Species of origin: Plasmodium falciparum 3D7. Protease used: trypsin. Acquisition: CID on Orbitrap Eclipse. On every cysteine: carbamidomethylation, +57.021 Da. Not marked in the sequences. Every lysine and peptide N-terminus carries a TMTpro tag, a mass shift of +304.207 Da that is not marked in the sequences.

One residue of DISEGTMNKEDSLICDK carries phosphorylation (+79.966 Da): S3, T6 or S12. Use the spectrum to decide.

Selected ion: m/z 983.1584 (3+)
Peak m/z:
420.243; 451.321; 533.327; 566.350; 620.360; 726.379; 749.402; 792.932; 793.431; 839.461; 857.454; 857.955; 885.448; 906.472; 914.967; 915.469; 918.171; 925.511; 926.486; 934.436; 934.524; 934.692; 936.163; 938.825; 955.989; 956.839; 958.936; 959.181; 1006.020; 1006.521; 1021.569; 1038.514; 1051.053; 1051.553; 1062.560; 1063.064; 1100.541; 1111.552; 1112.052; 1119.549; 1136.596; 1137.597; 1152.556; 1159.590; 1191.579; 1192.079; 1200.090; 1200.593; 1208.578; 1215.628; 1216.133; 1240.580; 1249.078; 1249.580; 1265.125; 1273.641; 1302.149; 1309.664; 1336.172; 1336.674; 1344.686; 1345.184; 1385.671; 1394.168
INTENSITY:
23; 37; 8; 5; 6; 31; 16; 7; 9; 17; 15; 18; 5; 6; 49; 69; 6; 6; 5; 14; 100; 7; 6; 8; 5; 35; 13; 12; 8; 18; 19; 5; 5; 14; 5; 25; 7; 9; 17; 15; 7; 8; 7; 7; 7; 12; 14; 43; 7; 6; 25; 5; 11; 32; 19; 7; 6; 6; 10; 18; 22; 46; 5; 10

The signal assigned to b10 2+ at 857.454, b11 2+ at 914.967 and y6 at 1119.549 is compatible with S12 and not with T6. When tested against b4 at 749.402, b10 2+ at 857.454 and b11 2+ at 914.967, the placement at S12 holds and the placement at S3 does not. The modification is assigned to S12: DISEGTMNKEDS(+79.97)LICDK.

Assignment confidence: very high, 99%
Assigned peaks: 420.243: b1 | 451.321: y1 | 533.327: b2 | 566.350: y2 | 620.360: b3 | 726.379: y3 | 749.402: b4 | 792.932: b9 2+ | 793.431: b9 2+ iso1 | 839.461: y4 | 857.454: b10 2+ | 857.955: b10 2+ iso1 | 914.967: b11 2+ | 915.469: b11 2+ iso1 | 1006.020: b13-H3PO4 2+ | 1006.521: b13-H3PO4 2+ iso1 | 1021.569: y6-H3PO4 | 1038.514: b7 | 1051.053: y13-H3PO4 2+ | 1062.560: b14-H3PO4 2+ | 1111.552: b14 2+ | 1112.052: b14 2+ iso1 | 1119.549: y6 | 1136.596: y7-H3PO4 | 1137.597: y7-H3PO4 iso1 | 1152.556: b8 | 1200.090: b16-H3PO4 2+ | 1215.628: y16-H3PO4 2+ | 1249.078: b16 2+ | 1249.580: b16 2+ iso1